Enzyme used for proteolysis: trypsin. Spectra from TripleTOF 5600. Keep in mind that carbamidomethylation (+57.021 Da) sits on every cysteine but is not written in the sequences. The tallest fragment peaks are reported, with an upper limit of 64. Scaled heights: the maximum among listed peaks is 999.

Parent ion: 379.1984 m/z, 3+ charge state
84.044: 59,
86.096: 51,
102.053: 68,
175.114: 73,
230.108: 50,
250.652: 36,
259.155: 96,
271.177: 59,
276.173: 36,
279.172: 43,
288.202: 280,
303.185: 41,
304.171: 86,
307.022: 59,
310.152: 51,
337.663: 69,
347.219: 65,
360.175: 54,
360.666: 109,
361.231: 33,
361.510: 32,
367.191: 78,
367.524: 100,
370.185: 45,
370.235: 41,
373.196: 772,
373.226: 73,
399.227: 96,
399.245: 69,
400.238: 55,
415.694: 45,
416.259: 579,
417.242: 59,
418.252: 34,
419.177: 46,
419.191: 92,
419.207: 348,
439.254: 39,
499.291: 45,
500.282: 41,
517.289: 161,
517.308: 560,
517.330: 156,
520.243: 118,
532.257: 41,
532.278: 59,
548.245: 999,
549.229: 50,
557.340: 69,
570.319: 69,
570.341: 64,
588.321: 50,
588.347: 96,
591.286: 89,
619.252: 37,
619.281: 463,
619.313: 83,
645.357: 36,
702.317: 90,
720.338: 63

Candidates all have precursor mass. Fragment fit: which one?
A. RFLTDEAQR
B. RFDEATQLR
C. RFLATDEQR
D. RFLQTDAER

Answer: B

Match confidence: 0.99
Matched peaks: [(288.202, "y2"), (416.259, "y3"), (517.308, "y4"), (259.155, "y4²⁺"), (588.347, "y5"), (304.171, "b2"), (419.207, "b3"), (548.245, "b4"), (619.281, "b5"), (720.338, "b6"), (360.666, "b6²⁺"), (271.177, "y2-NH3"), (499.291, "y4-H2O"), (500.282, "y4-NH3"), (570.341, "y5-H2O"), (702.317, "b6-H2O"), (415.694, "b7-H2O²⁺"), (591.286, "a5"), (373.196, "precursor-H2O³⁺"), (84.044, "Imm-E-H2O"), (86.096, "Imm-L/I")]